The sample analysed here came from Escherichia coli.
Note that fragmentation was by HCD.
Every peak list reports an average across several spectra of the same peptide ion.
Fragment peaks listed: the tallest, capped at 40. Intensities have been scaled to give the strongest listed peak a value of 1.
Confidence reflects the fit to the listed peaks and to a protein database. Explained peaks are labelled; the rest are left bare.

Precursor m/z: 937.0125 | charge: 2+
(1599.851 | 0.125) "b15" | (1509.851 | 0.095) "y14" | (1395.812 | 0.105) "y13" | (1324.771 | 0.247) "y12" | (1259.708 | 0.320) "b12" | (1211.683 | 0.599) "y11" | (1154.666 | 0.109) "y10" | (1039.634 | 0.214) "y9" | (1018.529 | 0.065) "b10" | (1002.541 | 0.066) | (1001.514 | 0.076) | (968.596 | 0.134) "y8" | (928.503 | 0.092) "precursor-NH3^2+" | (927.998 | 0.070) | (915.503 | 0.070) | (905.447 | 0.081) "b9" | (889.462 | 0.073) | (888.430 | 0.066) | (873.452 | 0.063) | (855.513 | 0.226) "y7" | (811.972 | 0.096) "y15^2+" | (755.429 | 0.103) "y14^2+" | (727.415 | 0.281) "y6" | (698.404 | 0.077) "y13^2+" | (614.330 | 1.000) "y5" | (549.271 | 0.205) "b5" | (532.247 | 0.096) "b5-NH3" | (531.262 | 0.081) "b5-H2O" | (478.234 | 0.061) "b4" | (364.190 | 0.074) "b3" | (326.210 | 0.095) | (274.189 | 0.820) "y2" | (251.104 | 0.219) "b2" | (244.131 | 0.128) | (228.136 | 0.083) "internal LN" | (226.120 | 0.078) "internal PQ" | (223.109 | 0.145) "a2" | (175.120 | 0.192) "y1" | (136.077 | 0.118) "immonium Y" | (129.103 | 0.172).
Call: SYLNALGDALKIPQDVR (confident, 99%)
Chemical formula: C83H137N23O26 | Cleavages seen: 13 of 16 | From protein: Inner membrane protein YebE (yebE, P33218) | Position in protein: 187-203 | Taxon: Escherichia coli | Order not fixed by the main ion series: S1-Y2, P13-D15